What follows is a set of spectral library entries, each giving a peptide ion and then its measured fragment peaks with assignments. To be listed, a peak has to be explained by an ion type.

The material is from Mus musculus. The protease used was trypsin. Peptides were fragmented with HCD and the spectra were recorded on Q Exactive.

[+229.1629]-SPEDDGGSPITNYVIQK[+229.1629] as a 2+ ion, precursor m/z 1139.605
136.076 7 = imm Y | 230.170 100 = cleaved tag | 289.207 18 = a1 | 317.202 31 = b1 | 342.130 4 = int(PED)
376.276 38 = y1 | 379.162 4 = int(TNY) | 486.323 2 = y2-H2O | 487.307 8 = y2-NH3 | 504.334 24 = y2
515.304 2 = a3 | 543.298 9 = b3 | 589.299 4 = int(PITNY) | 617.418 24 = y3 | 658.324 26 = b4
716.485 4 = y4 | 773.352 23 = b5 | 830.374 3 = b6 | 879.548 6 = y5 | 887.392 2 = b7
946.427 2 = a8 | 956.414 8 = b8-H2O | 974.426 11 = b8 | 993.594 4 = y6 | 1094.639 5 = y7
1184.564 2 = b10 | 1304.781 6 = y9 | 1505.849 4 = y12
Confidence in the match: secure

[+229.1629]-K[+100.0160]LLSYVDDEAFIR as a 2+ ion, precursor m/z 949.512
120.081 27 = imm F | 136.076 23 = imm Y | 158.092 10 = y1-NH3 | 175.119 51 = y1 | 201.087 6 = int(EA)
230.170 100 = cleaved tag | 233.165 10 = int(FI-CO) | 245.077 8 = int(DE) | 261.160 6 = int(FI) | 271.176 16 = y2-NH3
288.203 5 = y2 | 316.113 8 = int(DEA) | 348.156 5 = int(EAF) | 418.245 9 = y3-NH3 | 458.281 65 = b1
506.309 34 = y4 | 543.370 8 = a2 | 571.365 32 = b2 | 617.340 7 = y5-H2O | 635.351 65 = y5
656.454 9 = a3 | 684.449 24 = b3 | 750.378 36 = y6 | 753.470 13 = b4-H2O | 771.481 13 = b4
934.541 9 = b5 | 935.549 10 = b5+i | 1033.613 6 = b6 | 1148.642 7 = b7 | 1149.644 9 = b7+i
1214.574 7 = y10 | 1215.569 8 = y10+i | 1263.664 10 = b8 | 1264.674 10 = b8+i
Confidence in the match: probable

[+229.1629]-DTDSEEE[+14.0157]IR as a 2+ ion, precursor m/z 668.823
102.055 11 = imm E | 158.092 26 = y1-NH3 | 175.119 100 = y1 | 230.170 54 = cleaved tag | 288.203 25 = y2
345.198 30 = b1 | 431.261 23 = y3 | 560.307 20 = y4 | 561.272 63 = b3 | 648.305 10 = b4
749.351 9 = a5 | 776.381 43 = y6 | 777.351 10 = b5 | 878.395 8 = a6 | 906.388 59 = b6
992.451 12 = y8 | 1049.446 22 = b7
Confidence in the match: probable